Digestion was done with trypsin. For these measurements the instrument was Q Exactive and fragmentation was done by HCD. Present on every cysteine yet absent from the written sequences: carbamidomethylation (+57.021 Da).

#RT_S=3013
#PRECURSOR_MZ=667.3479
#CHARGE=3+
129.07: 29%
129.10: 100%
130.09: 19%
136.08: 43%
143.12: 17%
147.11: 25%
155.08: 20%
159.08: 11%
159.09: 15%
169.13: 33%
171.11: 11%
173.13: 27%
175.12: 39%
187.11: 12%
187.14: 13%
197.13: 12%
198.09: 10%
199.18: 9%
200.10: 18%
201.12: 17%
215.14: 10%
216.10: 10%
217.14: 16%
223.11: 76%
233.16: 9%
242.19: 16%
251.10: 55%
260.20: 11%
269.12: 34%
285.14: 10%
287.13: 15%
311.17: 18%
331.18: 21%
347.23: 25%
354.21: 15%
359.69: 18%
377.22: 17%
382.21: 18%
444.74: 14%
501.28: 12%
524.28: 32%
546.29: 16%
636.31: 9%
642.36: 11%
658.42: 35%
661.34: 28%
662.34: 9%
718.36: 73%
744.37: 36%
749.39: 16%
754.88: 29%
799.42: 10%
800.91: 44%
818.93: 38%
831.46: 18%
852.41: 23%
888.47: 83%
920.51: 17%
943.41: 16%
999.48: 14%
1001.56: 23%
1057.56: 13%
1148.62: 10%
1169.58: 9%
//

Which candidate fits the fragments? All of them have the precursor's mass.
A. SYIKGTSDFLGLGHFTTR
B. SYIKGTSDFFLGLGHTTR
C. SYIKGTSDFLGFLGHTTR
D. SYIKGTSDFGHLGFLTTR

Final answer: A, SYIKGTSDFLGLGHFTTR. Ion matches (b and y): 19 for A, 10 for B, 14 for C and 10 for D.

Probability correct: 99%
Interpreted peaks:
y1: 175.12
y3: 377.22
y4: 524.28
y5: 661.34
y5++: 331.18
y6: 718.36
y6++: 359.69
y7: 831.46
y8: 888.47
y8++: 444.74
y9: 1001.56
y9++: 501.28
y10: 1148.62
y14++: 754.88
y15++: 818.93
y15+++: 546.29
b2: 251.10
b8: 852.41
b9: 999.48
b11: 1169.58
a2: 223.11
int. LG-CO: 143.12
int. GT: 159.08
int. LG: 171.11
int. IK: 242.19
int. HF: 285.14
immonium Y: 136.08